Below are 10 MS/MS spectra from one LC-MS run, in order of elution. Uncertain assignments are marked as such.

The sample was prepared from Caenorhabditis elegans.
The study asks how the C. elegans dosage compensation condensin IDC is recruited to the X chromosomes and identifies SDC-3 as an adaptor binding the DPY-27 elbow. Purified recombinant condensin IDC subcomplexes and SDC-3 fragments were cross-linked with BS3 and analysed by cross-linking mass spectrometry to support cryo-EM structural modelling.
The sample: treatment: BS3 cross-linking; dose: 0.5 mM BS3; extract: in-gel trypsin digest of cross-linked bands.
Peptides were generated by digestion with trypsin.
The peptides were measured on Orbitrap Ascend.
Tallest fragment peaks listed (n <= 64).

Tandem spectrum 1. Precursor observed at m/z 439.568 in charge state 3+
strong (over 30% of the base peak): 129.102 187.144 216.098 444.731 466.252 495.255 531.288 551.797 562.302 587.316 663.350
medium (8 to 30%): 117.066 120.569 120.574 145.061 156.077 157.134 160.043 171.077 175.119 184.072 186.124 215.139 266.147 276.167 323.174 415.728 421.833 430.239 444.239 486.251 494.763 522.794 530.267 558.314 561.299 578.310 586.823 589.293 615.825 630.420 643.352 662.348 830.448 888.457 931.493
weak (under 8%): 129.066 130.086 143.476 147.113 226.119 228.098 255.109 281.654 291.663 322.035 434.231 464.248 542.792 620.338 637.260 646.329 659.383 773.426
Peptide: (+57.02)-SGALTGGGKPTTGR
How sure: 60%
Other contenders: other (40%)
Fragment assignments:
175.119 → y1 +R
434.231 → y4 +TTG
531.288 → y5 +P
266.147 → y5(2+)
659.383 → y6 +K
773.426 → y8 +GG
830.448 → y9 +G
415.728 → y9(2+)
931.493 → y10 +T
466.252 → y10(2+)
522.794 → y11(2+) +L
558.314 → y12(2+) +A
586.823 → y13(2+) +G
145.061 → b1 +(+57.02)-S
578.310 → y13-NH3(2+)
184.072 → b2-H2O
255.109 → b3-H2O
117.066 → a1
216.098 → internal TGG

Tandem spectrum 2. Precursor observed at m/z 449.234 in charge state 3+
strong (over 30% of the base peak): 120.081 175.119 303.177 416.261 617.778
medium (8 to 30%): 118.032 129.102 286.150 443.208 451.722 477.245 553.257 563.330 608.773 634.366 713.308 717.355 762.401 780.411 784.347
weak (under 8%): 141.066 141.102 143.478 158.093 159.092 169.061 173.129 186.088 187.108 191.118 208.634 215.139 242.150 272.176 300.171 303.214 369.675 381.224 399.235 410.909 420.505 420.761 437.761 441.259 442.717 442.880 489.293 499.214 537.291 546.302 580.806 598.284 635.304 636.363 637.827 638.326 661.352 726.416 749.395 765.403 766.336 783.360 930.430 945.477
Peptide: ANSKD(-18.01)VDAFLQR
How sure: 75%
Other contenders: ANSKDVD(-18.01)AFLQR (10%); other (15%)
The site of the modification is ambiguous.
Species: Caenorhabditis elegans
Fragment assignments (first sequence):
175.119 → y1 +R
303.177 → y2 +Q
416.261 → y3 +L
208.634 → y3(2+)
563.330 → y4 +F
634.366 → y5 +A
749.395 → y6 +D
945.477 → y8 +D(-18.01)V
537.291 → y9(2+) +K
580.806 → y10(2+) +S
637.827 → y11(2+) +N
186.088 → b2 +AN
783.360 → b8
930.430 → b9 +F
286.150 → y2-NH3
399.235 → y3-NH3
546.302 → y4-NH3
169.061 → b2-NH3
766.336 → b8-NH3
158.093 → a2
242.150 → internal LQ
120.081 → immonium F
638.326 → y11(2+) M+1

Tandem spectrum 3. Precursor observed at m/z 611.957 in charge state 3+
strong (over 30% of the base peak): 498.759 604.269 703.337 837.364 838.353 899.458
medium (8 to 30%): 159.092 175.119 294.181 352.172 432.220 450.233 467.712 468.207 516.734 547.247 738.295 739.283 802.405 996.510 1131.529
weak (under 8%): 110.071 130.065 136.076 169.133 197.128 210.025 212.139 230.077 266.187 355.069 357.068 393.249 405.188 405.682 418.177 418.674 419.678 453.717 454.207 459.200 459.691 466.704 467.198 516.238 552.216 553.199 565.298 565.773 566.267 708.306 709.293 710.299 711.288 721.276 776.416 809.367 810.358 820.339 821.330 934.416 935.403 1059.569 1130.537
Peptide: NDN(+0.98)AHWVPPVVGDQER
How sure: 70%
Other contenders: N(+0.98)DNAHWVPPVVGDQER (15%); NDNAHWVPPVVGDQER with an M+1 precursor (10%)
Species: Caenorhabditis elegans
Fragment assignments (first sequence):
175.119 → y1 +R
432.220 → y3 +QE
547.247 → y4 +D
604.269 → y5 +G
703.337 → y6 +V
352.172 → y6(2+)
802.405 → y7 +V
899.458 → y8 +P
450.233 → y8(2+)
996.510 → y9 +P
498.759 → y9(2+)
230.077 → b2 +ND
553.199 → b5 +N(+0.98)AH
739.283 → b6 +W
838.353 → b7 +V
419.678 → b7(2+)
935.403 → b8 +P
468.207 → b8(2+)
516.734 → b9(2+) +P
1131.529 → b10 +V
566.267 → b10(2+)
721.276 → b6-H2O
820.339 → b7-H2O
459.200 → b8-H2O(2+)
459.691 → b8-NH3(2+)
711.288 → a6
810.358 → a7
169.133 → internal VP-CO
197.128 → internal VP
294.181 → internal VPP
393.249 → internal VPPV
565.298 → internal PPVVGD
110.071 → immonium H
159.092 → immonium W

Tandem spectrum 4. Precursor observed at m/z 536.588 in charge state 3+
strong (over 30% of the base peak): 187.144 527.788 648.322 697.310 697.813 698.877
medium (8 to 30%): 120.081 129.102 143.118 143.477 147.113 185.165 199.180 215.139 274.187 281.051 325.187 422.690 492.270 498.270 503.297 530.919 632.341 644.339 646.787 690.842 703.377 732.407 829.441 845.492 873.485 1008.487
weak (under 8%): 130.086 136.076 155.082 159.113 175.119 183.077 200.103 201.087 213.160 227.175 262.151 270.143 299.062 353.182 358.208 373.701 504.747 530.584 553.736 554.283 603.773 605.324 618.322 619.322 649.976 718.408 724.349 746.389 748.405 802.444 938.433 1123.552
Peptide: TLTSVFDYRS(+79.97)PNK
How sure: 99%
Chemical formula: C68H107N18O25P; Species: Caenorhabditis elegans; Order not shown by the fragments: T1-L2, S4-V5, F6-D7, Y8-S10, P11-N12
Fragment assignments:
147.113 → y1 +K
358.208 → y3 +PN
422.690 → y6(2+) +YRS(+79.97)
553.736 → y8(2+) +FD
646.787 → y10(2+) +SV
697.310 → y11(2+) +T
215.139 → b2 +TL
129.102 → y1-H2O
130.086 → y1-NH3
746.389 → y6-H3PO4
373.701 → y6-H3PO4(2+)
1008.487 → y8-H3PO4
504.747 → y8-H3PO4(2+)
554.283 → y9-H3PO4(2+)
648.322 → y11-H3PO4(2+)
187.144 → a2
530.584 → p-H2O(3+)
120.081 → immonium F
136.076 → immonium Y
697.813 → y11(2+) M+1

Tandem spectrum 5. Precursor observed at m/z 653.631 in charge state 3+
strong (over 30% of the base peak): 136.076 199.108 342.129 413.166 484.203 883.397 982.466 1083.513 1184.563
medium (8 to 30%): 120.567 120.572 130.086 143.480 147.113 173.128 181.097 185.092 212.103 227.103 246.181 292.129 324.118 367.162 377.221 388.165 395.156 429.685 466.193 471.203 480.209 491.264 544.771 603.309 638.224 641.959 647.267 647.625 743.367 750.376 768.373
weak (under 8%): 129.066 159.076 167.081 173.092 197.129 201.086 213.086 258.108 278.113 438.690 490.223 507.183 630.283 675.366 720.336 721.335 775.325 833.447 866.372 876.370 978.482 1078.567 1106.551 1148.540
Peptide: (+26.02)-EADAAYQTTVDNYNMVK
How sure: 90%
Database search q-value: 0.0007; Species: Caenorhabditis elegans; Order not shown by the fragments: E1-A2, N12-Y13
Fragment assignments:
147.113 → y1 +K
246.181 → y2 +V
377.221 → y3 +M
491.264 → y4 +N
768.373 → y6 +NY
883.397 → y7 +D
982.466 → y8 +V
1083.513 → y9 +T
1184.563 → y10 +T
227.103 → b2 +(+26.02)-EA
342.129 → b3 +D
413.166 → b4 +A
484.203 → b5 +A
647.267 → b6 +Y
775.325 → b7 +Q
876.370 → b8 +T
130.086 → y1-NH3
866.372 → y7-NH3
324.118 → b3-H2O
395.156 → b4-H2O
466.193 → b5-H2O
199.108 → a2
647.625 → p-H2O(3+)
258.108 → internal ADA
278.113 → internal NY
292.129 → internal YQ
507.183 → internal DNYN
136.076 → immonium Y

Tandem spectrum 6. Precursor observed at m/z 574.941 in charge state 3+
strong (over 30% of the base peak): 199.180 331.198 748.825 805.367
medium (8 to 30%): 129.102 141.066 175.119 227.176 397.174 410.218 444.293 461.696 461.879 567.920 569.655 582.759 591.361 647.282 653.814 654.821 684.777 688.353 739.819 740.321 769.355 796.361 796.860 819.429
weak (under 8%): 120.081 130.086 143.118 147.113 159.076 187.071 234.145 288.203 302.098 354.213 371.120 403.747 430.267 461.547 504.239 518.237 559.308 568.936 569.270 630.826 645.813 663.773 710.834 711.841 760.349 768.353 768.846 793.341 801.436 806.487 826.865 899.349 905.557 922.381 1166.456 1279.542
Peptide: ILGLNEDEIEEVPSK + a calcium ion in place of two protons (+37.947 Da) (site open)
How sure: 90%
Species: Caenorhabditis elegans
Fragment assignments:
147.113 → y1 +K
234.145 → y2 +S
331.198 → y3 +P
430.267 → y4 +V
559.308 → y5 +E
688.353 → y6 +E
801.436 → y7 +I
663.773 → y11(2+)
748.825 → y13(2+) +GL
805.367 → y14(2+) +L
227.176 → b2 +IL
793.341 → b7
922.381 → b8 +E
129.102 → y1-H2O
130.086 → y1-NH3
739.819 → y13-H2O(2+)
796.361 → y14-H2O(2+)
796.860 → y14-NH3(2+)
199.180 → a2
568.936 → p-H2O(3+)
569.270 → p-NH3(3+)
740.321 → y13-H2O(2+) M+1

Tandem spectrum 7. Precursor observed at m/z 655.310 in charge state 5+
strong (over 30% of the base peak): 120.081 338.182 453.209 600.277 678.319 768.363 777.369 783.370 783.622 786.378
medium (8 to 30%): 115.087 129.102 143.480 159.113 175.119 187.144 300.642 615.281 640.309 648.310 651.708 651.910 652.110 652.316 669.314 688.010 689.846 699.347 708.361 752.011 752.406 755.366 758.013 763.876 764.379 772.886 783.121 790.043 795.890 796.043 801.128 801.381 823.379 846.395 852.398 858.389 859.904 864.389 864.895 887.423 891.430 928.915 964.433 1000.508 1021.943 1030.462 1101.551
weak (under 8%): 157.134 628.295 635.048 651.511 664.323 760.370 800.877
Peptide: AADDRNETGRPATPT(+27.99)M(+15.99)EADKTLTSVFDYR
How sure: 30%
Other contenders: other (70%)
Fragment assignments:
175.119 → y1 +R
338.182 → y2 +Y
453.209 → y3 +D
600.277 → y4 +F
300.642 → y4(2+)
699.347 → y5 +V
786.378 → y6 +S
887.423 → y7 +T
1000.508 → y8 +L
1101.551 → y9 +T
708.361 → y12(2+) +ADK
772.886 → y13(2+) +E
846.395 → y14(2+) +M(+15.99)
678.319 → b13(2+)
796.043 → b22(3+)
768.363 → y6-H2O
664.323 → y11-NH3(2+)
763.876 → y13-H2O(2+)
669.314 → b13-H2O(2+)
115.087 → a2
651.708 → p-H2O(5+)
120.081 → immonium F
651.910 → p-H2O(5+) M+1
652.110 → p-H2O(5+) M+2
652.316 → p-H2O(5+) M+3
764.379 → y13-H2O(2+) M+1

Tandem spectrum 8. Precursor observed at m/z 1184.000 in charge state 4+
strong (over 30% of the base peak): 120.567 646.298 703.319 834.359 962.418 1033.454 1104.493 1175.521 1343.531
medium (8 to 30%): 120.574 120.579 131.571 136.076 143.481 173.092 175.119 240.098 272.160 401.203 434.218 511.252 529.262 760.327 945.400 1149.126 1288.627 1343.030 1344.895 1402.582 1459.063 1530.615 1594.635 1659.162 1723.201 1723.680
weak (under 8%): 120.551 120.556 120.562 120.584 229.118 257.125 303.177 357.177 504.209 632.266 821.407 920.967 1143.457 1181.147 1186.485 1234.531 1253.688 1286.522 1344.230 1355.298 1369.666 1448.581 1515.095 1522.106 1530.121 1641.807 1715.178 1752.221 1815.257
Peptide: TAVEQPFDDDFANDYYDEDRYDPNYEQQLAAAQMGPDMQR with an M+1 precursor
How sure: 15%
Other contenders: TAVEQPFDDDFANDYYDEDRYDPNYEQ(+0.98)QLAAAQMGPDMQR (10%); other (75%)
Fragment assignments (first sequence):
175.119 → y1 +R
303.177 → y2 +Q
434.218 → y3 +M
646.298 → y5 +PD
703.319 → y6 +G
834.359 → y7 +M
962.418 → y8 +Q
1033.454 → y9 +A
1104.493 → y10 +A
1175.521 → y11 +A
173.092 → b2 +TA
272.160 → b3 +V
401.203 → b4 +E
529.262 → b5 +Q
1343.030 → b22(2+)
1448.581 → b24(2+) +PN
1530.121 → b25(2+) +Y
1594.635 → b26(2+) +E
945.400 → y8-NH3
511.252 → b5-H2O
229.118 → internal VE
257.125 → internal QQ
357.177 → internal VEQ
504.209 → internal PNYE
632.266 → internal PNYEQ
760.327 → internal PNYEQQ
136.076 → immonium Y
1343.531 → b22(2+) M+1
1530.615 → b25(2+) M+1

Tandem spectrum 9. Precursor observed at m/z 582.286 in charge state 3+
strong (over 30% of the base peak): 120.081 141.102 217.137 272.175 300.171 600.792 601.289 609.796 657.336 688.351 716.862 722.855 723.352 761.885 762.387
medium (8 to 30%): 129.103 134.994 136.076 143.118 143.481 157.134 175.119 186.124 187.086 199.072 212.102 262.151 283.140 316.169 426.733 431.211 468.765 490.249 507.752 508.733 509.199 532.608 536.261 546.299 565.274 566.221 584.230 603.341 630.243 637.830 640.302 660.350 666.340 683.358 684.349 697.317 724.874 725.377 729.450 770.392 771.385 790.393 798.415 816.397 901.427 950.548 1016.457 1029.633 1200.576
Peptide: LWMIALDMSHGINSR with an M+1 precursor
How sure: 45%
Other contenders: other (55%)
Fragment assignments:
175.119 → y1 +R
262.151 → y2 +S
546.299 → y5 +GIN
683.358 → y6 +H
770.392 → y7 +S
901.427 → y8 +M
1016.457 → y9 +D
508.733 → y9(2+)
565.274 → y10(2+) +L
1200.576 → y11 +A
600.792 → y11(2+)
657.336 → y12(2+) +I
722.855 → y13(2+) +M
300.171 → b2 +LW
431.211 → b3 +M
272.175 → a2
316.169 → internal MIA
601.289 → y11(2+) M+1
723.352 → y13(2+) M+1

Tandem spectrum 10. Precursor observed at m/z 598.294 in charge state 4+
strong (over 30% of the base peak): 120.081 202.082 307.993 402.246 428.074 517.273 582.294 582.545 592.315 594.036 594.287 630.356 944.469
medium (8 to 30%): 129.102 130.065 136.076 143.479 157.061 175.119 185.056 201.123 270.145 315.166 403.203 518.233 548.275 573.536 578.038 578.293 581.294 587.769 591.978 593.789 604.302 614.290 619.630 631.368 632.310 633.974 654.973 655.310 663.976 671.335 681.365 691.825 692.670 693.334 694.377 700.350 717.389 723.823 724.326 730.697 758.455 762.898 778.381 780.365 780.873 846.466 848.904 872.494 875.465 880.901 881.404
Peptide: SNILDSIC(+57.02)FIM(+15.99)GINKLDNIR plus a calcium ion in place of two protons (+37.947 Da), site not determined
How sure: 40%
Other contenders: other (60%)
Fragment assignments:
175.119 → y1 +R
402.246 → y3 +NI
517.273 → y4 +D
630.356 → y5 +L
758.455 → y6 +K
872.494 → y7 +N
654.973 → y16(3+)
692.670 → y17(3+) +L
202.082 → b2 +SN
315.166 → b3 +I
880.901 → b15(2+)
185.056 → b2-NH3
582.294 → p-CH4SO(4+)
593.789 → p-H2O(4+)
594.036 → p-NH3(4+)
120.081 → immonium F
582.545 → p-CH4SO(4+) M+1
594.287 → p-NH3(4+) M+1
655.310 → y16(3+) M+1
881.404 → b15(2+) M+1